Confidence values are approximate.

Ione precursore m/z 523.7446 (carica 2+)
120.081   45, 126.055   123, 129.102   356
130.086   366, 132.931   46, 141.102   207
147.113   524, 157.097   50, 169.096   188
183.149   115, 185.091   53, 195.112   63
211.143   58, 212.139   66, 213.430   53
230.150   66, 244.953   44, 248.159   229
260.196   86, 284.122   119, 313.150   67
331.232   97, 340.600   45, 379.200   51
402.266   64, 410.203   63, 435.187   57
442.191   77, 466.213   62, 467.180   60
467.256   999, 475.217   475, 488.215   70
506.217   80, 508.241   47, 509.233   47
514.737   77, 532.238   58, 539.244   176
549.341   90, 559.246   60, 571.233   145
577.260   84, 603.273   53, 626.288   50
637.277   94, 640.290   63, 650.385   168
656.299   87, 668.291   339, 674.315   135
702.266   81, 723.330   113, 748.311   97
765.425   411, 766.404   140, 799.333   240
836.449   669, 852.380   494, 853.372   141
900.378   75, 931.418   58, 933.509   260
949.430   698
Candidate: PPSQEEMTK
Assignment confidence: 99%
Formula: C43H71N11O17S | Monoisotopic mass: 1045.4750 Da | Explained intensity: 49% | Source protein: Immunoglobulin heavy constant gamma 4 (IGHG4, P01861) | Residues: 232-240 | Observed mass: 1045.475 Da | Specificity: one end was not made by the enzyme | Order taken from the database: S3-Q4
Ion assignments:
ion	m/z
y1-H2O	129.102
y1-NH3	130.086
y1	147.113
internal-PS-CO	157.097
internal-PS	185.091
b2	195.112
y2-H2O	230.150
y2	248.159
internal-PSQ	313.150
y3	379.200
b4	410.203
internal-PSQE	442.191
y8-H2O++	466.213
y8++	475.217
y4	508.241
parent-H2O++	514.737
b5	539.244
internal-PSQEE	571.233
y5	637.277
a6	640.290
b6	668.291
y6-NH3	748.311
b7	799.333
y7	852.380
b8	900.378
y8-H2O	931.418
y8	949.430

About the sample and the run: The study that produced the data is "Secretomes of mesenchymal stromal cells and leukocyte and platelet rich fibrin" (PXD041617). Species of origin: Homo sapiens. The sample: material: L-PRF conditioned medium; extract: conditioned medium, 3 kDa ultrafiltration. The proteins underwent trypsin digestion. Which instrument and fragmentation? LTQ Orbitrap Elite and HCD.